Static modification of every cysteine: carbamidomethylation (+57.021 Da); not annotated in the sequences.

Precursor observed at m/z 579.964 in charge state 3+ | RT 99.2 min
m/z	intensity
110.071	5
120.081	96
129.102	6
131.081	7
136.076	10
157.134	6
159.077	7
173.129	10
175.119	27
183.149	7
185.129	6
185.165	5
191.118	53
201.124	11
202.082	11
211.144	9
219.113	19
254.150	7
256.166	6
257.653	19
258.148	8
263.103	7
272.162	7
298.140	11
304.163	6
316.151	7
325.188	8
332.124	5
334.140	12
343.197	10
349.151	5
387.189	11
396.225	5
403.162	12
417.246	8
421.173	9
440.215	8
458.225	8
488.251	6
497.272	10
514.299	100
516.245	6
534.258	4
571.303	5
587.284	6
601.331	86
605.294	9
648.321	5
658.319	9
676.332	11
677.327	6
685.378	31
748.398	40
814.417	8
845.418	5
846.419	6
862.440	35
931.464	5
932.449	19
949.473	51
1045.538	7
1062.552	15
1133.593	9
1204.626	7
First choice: AFDSIAALSNFSPLER
Estimated confidence: confident
Mods: none
Share of listed intensity explained: 85%
Protein: Glutathione S-transferase, N-terminal domain-containing protein (TGME49_249630, S8EVR1)
Species: Toxoplasma gondii
Observed mass: 1736.870 Da
Order not shown by the fragments: A1-F2
Fragment ions: 514.299 is y4 | 120.081 is immonium F | 601.331 is y5 | 191.118 is a2 | 949.473 is y8 | 748.398 is y6 | 862.440 is y7 | 175.119 is y1 | 257.653 is y4++ | 932.449 is y8-NH3 | 219.113 is b2 | 1062.552 is y9 | 334.140 is b3 | 403.162 is b4-H2O | 676.332 is b7 | 298.140 is internal DSI-H2O | 201.124 is internal SI | 202.082 is internal SN | 387.189 is internal DSIA | 343.197 is internal SIAA | 497.272 is y4-NH3 | 173.129 is internal SI-CO | 1133.593 is y10 | 605.294 is b6 | 421.173 is b4 | 658.319 is b7-H2O | 211.144 is internal PL | 417.246 is y3 | 1045.538 is y9-NH3 | 183.149 is internal PL-CO | 316.151 is internal DSI | 272.162 is internal SIA | 1204.626 is y11 | 263.103 is internal FD | 254.150 is internal SIA-H2O | 256.166 is internal IAA | 587.284 is b6-H2O | 304.163 is y2 | 185.129 is internal IA | 516.245 is b5-H2O | 157.134 is internal IA-CO | 931.464 is y8-H2O | 845.418 is y7-NH3 | 349.151 is internal SNF | 534.258 is b5

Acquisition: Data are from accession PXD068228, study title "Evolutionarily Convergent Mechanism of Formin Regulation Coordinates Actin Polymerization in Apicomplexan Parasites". The sample material stems from Toxoplasma gondii ME49. The sample: strain: ME49; extract: in-gel tryptic digest. The protein sample was treated with trypsin for digestion. Which instrument? Orbitrap Eclipse.